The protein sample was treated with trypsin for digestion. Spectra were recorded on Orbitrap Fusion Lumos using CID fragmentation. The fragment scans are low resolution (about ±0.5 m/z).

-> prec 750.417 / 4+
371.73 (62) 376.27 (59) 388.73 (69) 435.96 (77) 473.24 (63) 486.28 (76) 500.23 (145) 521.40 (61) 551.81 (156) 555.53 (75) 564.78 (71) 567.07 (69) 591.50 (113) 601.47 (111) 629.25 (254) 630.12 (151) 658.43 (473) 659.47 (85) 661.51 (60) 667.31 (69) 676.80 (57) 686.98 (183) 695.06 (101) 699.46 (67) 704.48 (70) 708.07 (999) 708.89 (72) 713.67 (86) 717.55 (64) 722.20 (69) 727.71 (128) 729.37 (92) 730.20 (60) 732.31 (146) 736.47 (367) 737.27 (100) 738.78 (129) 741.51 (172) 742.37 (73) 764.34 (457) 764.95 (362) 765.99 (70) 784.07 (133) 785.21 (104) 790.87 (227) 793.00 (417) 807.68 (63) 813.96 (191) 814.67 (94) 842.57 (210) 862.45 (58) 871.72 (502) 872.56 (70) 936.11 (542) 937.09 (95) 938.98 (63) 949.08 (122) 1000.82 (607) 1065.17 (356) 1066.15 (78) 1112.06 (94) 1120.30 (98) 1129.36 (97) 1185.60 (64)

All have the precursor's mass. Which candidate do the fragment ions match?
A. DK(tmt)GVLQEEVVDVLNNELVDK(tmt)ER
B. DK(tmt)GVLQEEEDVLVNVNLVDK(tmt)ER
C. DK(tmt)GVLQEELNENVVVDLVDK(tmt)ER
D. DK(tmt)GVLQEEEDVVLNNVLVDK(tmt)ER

B, peptide DK(tmt)GVLQEEEDVLVNVNLVDK(tmt)ER. A count of matched b and y ions gives 20 for A, 29 for B, 19 for C and 25 for D.

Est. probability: 99%
Fragment assignments: b5^2 (371.73); y4^2 (388.73); b6^2 (435.96); b2 (473.24); b7^2 (500.23); y7^2 (551.81); b8^2 (564.78); y8^2 or a4 (601.47); b4 or b9^2 (629.25); y9^2 (658.43); y3 (661.51); b10^2 (686.98); y10^2 (708.07); b11^2 (736.47); y11^2 (764.34); b12-H2O^2 (784.07); y18^3 (790.87); b12^2 (793.00); y12^2 (813.96); b13^2 or a6 (842.57); y13^2 (871.72); y14^2 (936.11); b15^2 (949.08); y15^2 (1000.82); y16^2 (1065.17); b18^2 (1112.06); y17-H2O^2 (1120.30); y17^2 (1129.36); y18^2 (1185.60)